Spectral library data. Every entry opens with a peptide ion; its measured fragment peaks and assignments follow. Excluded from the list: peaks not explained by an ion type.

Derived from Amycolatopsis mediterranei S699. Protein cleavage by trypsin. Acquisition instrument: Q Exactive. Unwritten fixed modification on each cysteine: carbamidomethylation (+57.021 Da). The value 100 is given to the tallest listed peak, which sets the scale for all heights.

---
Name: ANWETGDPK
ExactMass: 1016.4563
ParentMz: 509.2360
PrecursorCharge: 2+
peak_list:
- mz: 832.379
  intensity: 3
  label: "y7"
- mz: 646.304
  intensity: 7
  label: "y6"
- mz: 517.259
  intensity: 12
  label: "y5"
- mz: 416.215
  intensity: 4
  label: "y4"
- mz: 372.166
  intensity: 3
  label: "b3"
- mz: 355.137
  intensity: 6
  label: "b3-17"
- mz: 316.128
  intensity: 7
  label: "int. WE"
- mz: 301.128
  intensity: 3
  label: "int. NW"
- mz: 288.134
  intensity: 2
  label: "int. WE-28"
- mz: 273.134
  intensity: 3
  label: "int. NW-28"
- mz: 244.165
  intensity: 100
  label: "y2"
- mz: 226.154
  intensity: 13
  label: "y2-18"
- mz: 186.087
  intensity: 18
  label: "b2"
- mz: 169.061
  intensity: 14
  label: "b2-17"
- mz: 159.091
  intensity: 36
  label: "immonium W"
- mz: 159.077
  intensity: 1
  label: "int. TG"
- mz: 158.092
  intensity: 4
  label: "a2"
- mz: 147.113
  intensity: 9
  label: "y1"
- mz: 141.066
  intensity: 12
  label: "int. TG-18"
- mz: 130.086
  intensity: 2
  label: "y1-17"
- mz: 129.102
  intensity: 14
  label: "y1-18"
- mz: 102.055
  intensity: 3
  label: "immonium E"
- mz: 101.107
  intensity: 2
  label: "immonium K"
- mz: 84.081
  intensity: 8
  label: "immonium K-17"
- mz: 84.045
  intensity: 2
  label: "immonium E-18"
- mz: 74.060
  intensity: 2
  label: "immonium T"
Posterior probability: 99%

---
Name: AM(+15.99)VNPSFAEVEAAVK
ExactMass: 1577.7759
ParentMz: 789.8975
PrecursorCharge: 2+
peak_list:
- mz: 1360.688
  intensity: 21
  label: "y13"
- mz: 1261.639
  intensity: 24
  label: "y12"
- mz: 1147.593
  intensity: 92
  label: "y11"
- mz: 1050.540
  intensity: 7
  label: "y10"
- mz: 963.509
  intensity: 18
  label: "y9"
- mz: 816.444
  intensity: 18
  label: "y8"
- mz: 745.404
  intensity: 7
  label: "y7"
- mz: 631.304
  intensity: 6
  label: "int. PSFAEV"
- mz: 616.368
  intensity: 6
  label: "y6"
- mz: 574.309
  intensity: 8
  label: "y11^2"
- mz: 517.300
  intensity: 6
  label: "y5"
- mz: 432.189
  intensity: 9
  label: "b4"
- mz: 415.166
  intensity: 4
  label: "b4-17"
- mz: 404.195
  intensity: 7
  label: "a4"
- mz: 388.256
  intensity: 5
  label: "y4"
- mz: 368.192
  intensity: 8
  label: "b4-64"
- mz: 361.153
  intensity: 7
  label: "int. M(+15.99)VN"
- mz: 318.146
  intensity: 28
  label: "b3"
- mz: 247.111
  intensity: 5
  label: "int. M(+15.99)V"
- mz: 246.180
  intensity: 5
  label: "y2"
- mz: 219.079
  intensity: 100
  label: "b2"
- mz: 155.081
  intensity: 7
  label: "b2-64"
- mz: 147.112
  intensity: 7
  label: "y1"
Posterior probability: 99%

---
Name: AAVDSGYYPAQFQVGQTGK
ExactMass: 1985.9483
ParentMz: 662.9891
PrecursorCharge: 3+
peak_list:
- mz: 1160.604
  intensity: 61
  label: "y11"
- mz: 1143.567
  intensity: 8
  label: "y11-17"
- mz: 1063.558
  intensity: 8
  label: "y10"
- mz: 992.506
  intensity: 27
  label: "y9"
- mz: 975.493
  intensity: 9
  label: "y9-17"
- mz: 864.458
  intensity: 73
  label: "y8"
- mz: 827.352
  intensity: 25
  label: "b8"
- mz: 717.387
  intensity: 44
  label: "y7"
- mz: 700.353
  intensity: 24
  label: "y7-17"
- mz: 699.376
  intensity: 7
  label: "y7-18"
- mz: 671.350
  intensity: 7
  label: "int. PAQFQV"
- mz: 589.330
  intensity: 86
  label: "y6"
- mz: 580.808
  intensity: 35
  label: "y11^2"
- mz: 572.284
  intensity: 23
  label: "y11-17^2"
- mz: 490.261
  intensity: 100
  label: "y5"
- mz: 444.211
  intensity: 36
  label: "b5"
- mz: 433.236
  intensity: 7
  label: "y4"
- mz: 423.151
  intensity: 6
  label: "int. DSGY"
- mz: 357.177
  intensity: 7
  label: "b4"
- mz: 308.123
  intensity: 22
  label: "int. SGY"
- mz: 305.181
  intensity: 29
  label: "y3"
- mz: 297.155
  intensity: 57
  label: "int. PAQ"
- mz: 242.149
  intensity: 8
  label: "b3"
- mz: 204.134
  intensity: 18
  label: "y2"
- mz: 187.108
  intensity: 7
  label: "y2-17"
- mz: 186.124
  intensity: 7
  label: "y2-18"
- mz: 147.113
  intensity: 8
  label: "y1"
- mz: 143.081
  intensity: 30
  label: "b2"
Posterior probability: 99%

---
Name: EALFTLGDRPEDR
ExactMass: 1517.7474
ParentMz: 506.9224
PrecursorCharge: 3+
peak_list:
- mz: 827.357
  intensity: 15
  label: "y7-17"
- mz: 659.840
  intensity: 38
  label: "y11^2"
- mz: 603.296
  intensity: 94
  label: "y10^2"
- mz: 594.288
  intensity: 13
  label: "y10-18^2"
- mz: 529.764
  intensity: 100
  label: "y9^2"
- mz: 516.240
  intensity: 7
  label: "y4"
- mz: 479.240
  intensity: 45
  label: "y8^2"
- mz: 422.697
  intensity: 25
  label: "y7^2"
- mz: 336.674
  intensity: 29
  label: "y5^2"
- mz: 296.160
  intensity: 7
  label: "b3-18"
- mz: 290.144
  intensity: 24
  label: "y2"
- mz: 261.159
  intensity: 4
  label: "int. LF"
- mz: 249.122
  intensity: 4
  label: "int. FT"
- mz: 233.164
  intensity: 17
  label: "int. LF-28"
- mz: 231.113
  intensity: 5
  label: "int. FT-18"
- mz: 201.086
  intensity: 15
  label: "b2"
- mz: 185.128
  intensity: 23
  label: "int. AL"
- mz: 183.076
  intensity: 16
  label: "b2-18"
- mz: 175.119
  intensity: 44
  label: "y1"
- mz: 173.091
  intensity: 27
  label: "a2"
- mz: 157.133
  intensity: 24
  label: "int. AL-28"
- mz: 120.081
  intensity: 85
  label: "immonium F"
Posterior probability: 99%

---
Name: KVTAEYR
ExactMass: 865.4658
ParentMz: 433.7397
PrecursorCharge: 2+
peak_list:
- mz: 738.374
  intensity: 28
  label: "y6"
- mz: 639.309
  intensity: 72
  label: "y5"
- mz: 538.262
  intensity: 8
  label: "y4"
- mz: 467.226
  intensity: 2
  label: "y3"
- mz: 425.727
  intensity: 7
  label: "p-17^2 M+1"
- mz: 425.225
  intensity: 6
  label: "p-17^2"
- mz: 424.736
  intensity: 2
  label: "p-18^2"
- mz: 338.182
  intensity: 29
  label: "y2"
- mz: 321.155
  intensity: 6
  label: "y2-17"
- mz: 302.133
  intensity: 2
  label: "int. TAE"
- mz: 228.170
  intensity: 7
  label: "b2"
- mz: 211.143
  intensity: 3
  label: "b2-17"
- mz: 210.159
  intensity: 3
  label: "b2-18"
- mz: 200.176
  intensity: 3
  label: "a2"
- mz: 175.118
  intensity: 12
  label: "y1"
- mz: 158.092
  intensity: 3
  label: "y1-17"
- mz: 136.076
  intensity: 2
  label: "immonium Y"
- mz: 101.107
  intensity: 10
  label: "a1"
- mz: 84.081
  intensity: 100
  label: "immonium K-17"
- mz: 74.060
  intensity: 2
  label: "immonium T"
- mz: 72.081
  intensity: 10
  label: "immonium V"
Posterior probability: 99%

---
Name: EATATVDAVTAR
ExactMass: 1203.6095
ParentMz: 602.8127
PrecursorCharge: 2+
peak_list:
- mz: 1004.536
  intensity: 20
  label: "y10"
- mz: 986.528
  intensity: 2
  label: "y10-18"
- mz: 903.487
  intensity: 36
  label: "y9"
- mz: 885.479
  intensity: 6
  label: "y9-18"
- mz: 832.451
  intensity: 85
  label: "y8"
- mz: 815.430
  intensity: 3
  label: "y8-17"
- mz: 814.441
  intensity: 4
  label: "y8-18"
- mz: 731.403
  intensity: 72
  label: "y7"
- mz: 632.335
  intensity: 100
  label: "y6"
- mz: 517.308
  intensity: 50
  label: "y5"
- mz: 493.768
  intensity: 6
  label: "y10-18^2"
- mz: 456.206
  intensity: 12
  label: "b5-18"
- mz: 446.272
  intensity: 15
  label: "y4"
- mz: 443.244
  intensity: 4
  label: "y9-18^2"
- mz: 387.186
  intensity: 2
  label: "int. ATVD"
- mz: 373.173
  intensity: 2
  label: "b4"
- mz: 355.159
  intensity: 14
  label: "b4-18"
- mz: 347.204
  intensity: 18
  label: "y3"
- mz: 330.178
  intensity: 6
  label: "y3-17"
- mz: 329.192
  intensity: 4
  label: "y3-18"
- mz: 316.151
  intensity: 1
  label: "int. TVD"
- mz: 302.134
  intensity: 14
  label: "b3"
- mz: 286.138
  intensity: 4
  label: "int. VDA"
- mz: 284.124
  intensity: 34
  label: "b3-18"
- mz: 274.138
  intensity: 7
  label: "a3"
- mz: 246.155
  intensity: 6
  label: "y2"
- mz: 201.122
  intensity: 6
  label: "int. TV"
- mz: 201.086
  intensity: 24
  label: "b2"
- mz: 183.113
  intensity: 4
  label: "int. TV-18"
- mz: 183.076
  intensity: 16
  label: "b2-18"
- mz: 175.119
  intensity: 18
  label: "y1"
- mz: 173.127
  intensity: 7
  label: "int. TV-28"
- mz: 173.092
  intensity: 45
  label: "a2"
- mz: 102.055
  intensity: 9
  label: "a1"
- mz: 84.045
  intensity: 7
  label: "immonium E-18"
Posterior probability: 99%